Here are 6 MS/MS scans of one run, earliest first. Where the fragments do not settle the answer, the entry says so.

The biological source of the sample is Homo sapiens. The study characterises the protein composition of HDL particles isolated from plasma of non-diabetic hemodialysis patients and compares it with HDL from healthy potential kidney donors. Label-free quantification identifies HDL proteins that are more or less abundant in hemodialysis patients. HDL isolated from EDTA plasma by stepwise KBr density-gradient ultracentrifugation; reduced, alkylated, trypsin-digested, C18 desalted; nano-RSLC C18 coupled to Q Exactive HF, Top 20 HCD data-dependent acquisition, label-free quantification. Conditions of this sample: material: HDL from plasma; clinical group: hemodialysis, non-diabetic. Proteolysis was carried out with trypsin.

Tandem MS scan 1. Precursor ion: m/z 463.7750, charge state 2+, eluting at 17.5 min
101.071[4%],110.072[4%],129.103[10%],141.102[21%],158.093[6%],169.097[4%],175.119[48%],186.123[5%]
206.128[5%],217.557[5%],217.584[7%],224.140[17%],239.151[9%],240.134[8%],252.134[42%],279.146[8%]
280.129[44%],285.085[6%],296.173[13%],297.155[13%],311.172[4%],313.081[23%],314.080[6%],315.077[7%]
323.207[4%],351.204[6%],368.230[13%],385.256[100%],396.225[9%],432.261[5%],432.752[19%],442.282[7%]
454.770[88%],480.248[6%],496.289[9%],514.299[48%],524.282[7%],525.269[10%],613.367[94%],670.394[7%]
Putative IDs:
1. QK(cam)VEPLR - 45%
2. (cam)-QKVEPLR - 30%
The site of the modification is ambiguous.
Peak annotations for the first candidate: 385.256 y3, 613.367 y5, 454.770 parent-H2O++, 175.119 y1, 514.299 y4, 368.230 y3-NH3, 297.155 b2-NH3, 296.173 b2-H2O, 525.269 b4-NH3, 396.225 b3-NH3, 496.289 y4-H2O, 524.282 b4-H2O, 158.093 y1-NH3, 311.172 b5-H2O++, 101.071 a1

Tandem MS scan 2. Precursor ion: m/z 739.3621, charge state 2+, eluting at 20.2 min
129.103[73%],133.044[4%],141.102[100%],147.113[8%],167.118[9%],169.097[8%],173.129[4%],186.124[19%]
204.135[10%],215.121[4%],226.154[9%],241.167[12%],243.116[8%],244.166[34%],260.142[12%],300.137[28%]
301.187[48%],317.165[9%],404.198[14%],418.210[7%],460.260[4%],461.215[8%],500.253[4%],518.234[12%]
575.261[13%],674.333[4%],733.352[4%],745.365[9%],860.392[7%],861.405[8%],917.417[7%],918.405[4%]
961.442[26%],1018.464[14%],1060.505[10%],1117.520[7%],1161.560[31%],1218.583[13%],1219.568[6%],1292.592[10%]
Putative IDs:
1. (cam)-KMTVTDQVNC(cam)PK - 70%
2. K(cam)MTVTDQVNC(cam)PK - 5%
The site of the modification is ambiguous.
Peak annotations for the first candidate: 129.103 y1-H2O, 244.166 y2, 1161.560 y10, 300.137 b2-NH3, 961.442 y8, 186.124 b1, 404.198 y3, 518.234 y4, 1060.505 y9, 1292.592 y11, 317.165 b2, 745.365 y6, 226.154 y2-H2O, 861.405 b7, 147.113 y1, 860.392 y7, 418.210 b3, 733.352 b6, 133.044 immonium C(cam), 500.253 b4-NH3

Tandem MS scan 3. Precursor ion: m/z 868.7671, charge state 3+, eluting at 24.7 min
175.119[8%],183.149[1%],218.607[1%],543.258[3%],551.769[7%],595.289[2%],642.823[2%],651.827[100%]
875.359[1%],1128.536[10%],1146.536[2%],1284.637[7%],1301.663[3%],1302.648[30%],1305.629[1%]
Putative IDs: not identified

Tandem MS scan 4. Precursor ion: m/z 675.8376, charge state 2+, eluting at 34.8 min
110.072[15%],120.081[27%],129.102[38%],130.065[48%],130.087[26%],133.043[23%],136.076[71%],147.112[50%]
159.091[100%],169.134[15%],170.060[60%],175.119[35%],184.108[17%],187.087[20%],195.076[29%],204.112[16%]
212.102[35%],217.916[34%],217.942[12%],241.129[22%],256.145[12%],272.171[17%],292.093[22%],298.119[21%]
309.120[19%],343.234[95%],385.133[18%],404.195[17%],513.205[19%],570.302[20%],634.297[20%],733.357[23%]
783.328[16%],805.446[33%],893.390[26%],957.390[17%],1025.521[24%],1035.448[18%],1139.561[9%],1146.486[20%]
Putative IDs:
1. NPNGYSFS(fo)IPVK - 20%
2. NPNGYS(fo)FSIPVK - 20%
The site of the modification is ambiguous.
Peak annotations for the first candidate: 343.234 y3, 136.076 immonium Y, 147.112 y1, 129.102 y1-H2O, 212.102 b2, 805.446 y7, 195.076 b2-NH3, 120.081 immonium F, 130.087 y1-NH3, 1025.521 y9, 309.120 b3-NH3, 184.108 a2, 1139.561 y10

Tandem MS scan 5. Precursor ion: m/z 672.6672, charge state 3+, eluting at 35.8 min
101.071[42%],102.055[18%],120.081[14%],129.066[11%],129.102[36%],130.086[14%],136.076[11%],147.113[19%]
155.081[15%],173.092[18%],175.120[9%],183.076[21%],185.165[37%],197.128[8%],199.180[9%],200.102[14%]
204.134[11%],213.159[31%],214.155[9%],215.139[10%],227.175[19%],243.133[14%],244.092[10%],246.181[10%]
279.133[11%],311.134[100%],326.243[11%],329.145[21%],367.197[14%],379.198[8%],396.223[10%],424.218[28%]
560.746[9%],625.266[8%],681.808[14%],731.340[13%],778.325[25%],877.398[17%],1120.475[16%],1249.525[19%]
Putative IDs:
1. EAQLLVIENEVC(cam)NH(cam)YK - 45%
Peak annotations: 311.134 b3-H2O, 101.071 immonium Q, 185.165 internal LV-CO, 129.102 y1-H2O, 213.159 internal LV, 424.218 b4-H2O, 778.325 y5, 329.145 b3, 183.076 b2-H2O, 227.175 internal LL, 147.113 y1, 1249.525 y9, 173.092 a2, 102.055 a1, 877.398 y6, 1120.475 y8, 200.102 internal AQ, 130.086 y1-NH3, 243.133 internal IE, 681.808 y10++, 731.340 y11++, 326.243 internal LLV, 136.076 immonium Y, 244.092 internal EN, 215.139 internal IE-CO, 560.746 y8++, 199.180 internal LL-CO, 625.266 y9++

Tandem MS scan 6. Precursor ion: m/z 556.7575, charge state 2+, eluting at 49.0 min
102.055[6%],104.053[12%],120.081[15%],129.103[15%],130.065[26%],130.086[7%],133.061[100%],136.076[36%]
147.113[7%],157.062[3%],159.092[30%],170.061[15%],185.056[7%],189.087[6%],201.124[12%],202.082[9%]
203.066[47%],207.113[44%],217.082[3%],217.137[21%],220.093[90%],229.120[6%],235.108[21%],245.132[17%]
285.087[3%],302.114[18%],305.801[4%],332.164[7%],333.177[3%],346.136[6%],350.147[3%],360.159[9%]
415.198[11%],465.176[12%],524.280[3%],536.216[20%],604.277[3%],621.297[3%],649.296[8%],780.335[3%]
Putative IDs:
1. AYWDIMISN - 99%
Mods: none
Share of listed intensity explained: 80%
Backbone bonds with an ion: 6 of 8
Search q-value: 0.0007
Source protein: Serum amyloid A-4 protein (SAA4, P35542)
Termini: one end was not made by the enzyme
Peak annotations: 133.061 y1, 220.093 y2, 203.066 y2-NH3, 207.113 a2, 136.076 immonium Y, 159.092 immonium W, 217.137 internal IM-CO, 235.108 b2, 536.216 b4, 302.114 internal WD, 245.132 internal IM, 104.053 immonium M, 201.124 internal IS, 465.176 internal YWD, 415.198 internal WDI, 360.159 internal DIM, 202.082 y2-H2O, 649.296 b5, 332.164 internal MIS, 229.120 internal DI, 780.335 b6, 333.177 y3